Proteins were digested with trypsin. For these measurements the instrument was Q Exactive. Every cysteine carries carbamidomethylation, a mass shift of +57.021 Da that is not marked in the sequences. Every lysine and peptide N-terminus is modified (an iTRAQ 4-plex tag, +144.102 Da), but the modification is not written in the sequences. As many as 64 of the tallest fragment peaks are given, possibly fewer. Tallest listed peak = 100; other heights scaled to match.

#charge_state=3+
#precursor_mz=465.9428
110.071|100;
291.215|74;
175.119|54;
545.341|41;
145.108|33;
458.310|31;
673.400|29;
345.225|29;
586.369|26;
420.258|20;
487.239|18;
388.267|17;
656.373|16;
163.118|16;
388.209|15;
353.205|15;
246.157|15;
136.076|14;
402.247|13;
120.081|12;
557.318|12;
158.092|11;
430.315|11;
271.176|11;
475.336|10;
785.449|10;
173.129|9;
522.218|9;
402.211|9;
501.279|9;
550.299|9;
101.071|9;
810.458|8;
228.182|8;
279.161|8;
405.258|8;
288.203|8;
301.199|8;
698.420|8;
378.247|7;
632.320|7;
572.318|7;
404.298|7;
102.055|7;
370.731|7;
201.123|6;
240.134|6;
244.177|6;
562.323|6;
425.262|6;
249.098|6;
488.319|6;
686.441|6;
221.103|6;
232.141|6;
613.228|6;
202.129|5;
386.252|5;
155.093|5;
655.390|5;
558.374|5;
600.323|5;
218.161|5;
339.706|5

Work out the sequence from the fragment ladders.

The precursor's neutral mass is 1394.807 Da, given m/z 465.9428 and charge 3+.

y ions in order from the C-terminus, measured from water plus a proton (19.018):
y1 175.119: +156.101 = R
y2 288.203: +113.084 = L/I
y4 488.319: +200.116 = maybe L/I + S, or T + V; order not shown
y5 545.341: +57.022 = G
y6 673.400: +128.059 = Q
y7 810.458: +137.058 = H
Remaining mass between the last y ion and MH+: 585.36 = a stretch that the mass alone does not identify

b ions in order from the N-terminus, measured from a proton (1.007):
b1 246.157: +245.150 = T with the terminal +144.10
b2 345.225: +99.068 = V
b3 458.310: +113.085 = L/I
b4 586.369: +128.059 = Q

Together the steps give TVLQHQG[gap 200.116]LR, with each open stretch written as its mass. Mass does not tell L from I, so L stands for either.

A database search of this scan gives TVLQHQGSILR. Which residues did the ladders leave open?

200.116: SI, 200.116 by calculation
The peptide's calculated mass is 1394.812 Da.

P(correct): 0.99
Identified fragments:
* 175.119 = y1
* 288.203 = y2
* 488.319 = y4
* 545.341 = y5
* 673.400 = y6
* 810.458 = y7
* 246.157 = b1
* 345.225 = b2
* 458.310 = b3
* 586.369 = b4
* 158.092 = y1-NH3
* 271.176 = y2-NH3
* 655.390 = y6-H2O
* 656.373 = y6-NH3
* 218.161 = a1
* 430.315 = a3
* 558.374 = a4
* 173.129 = internal SI-CO
* 201.123 = internal SI
* 101.071 = imm Q
* 110.071 = imm H
* 145.108 = cleaved tag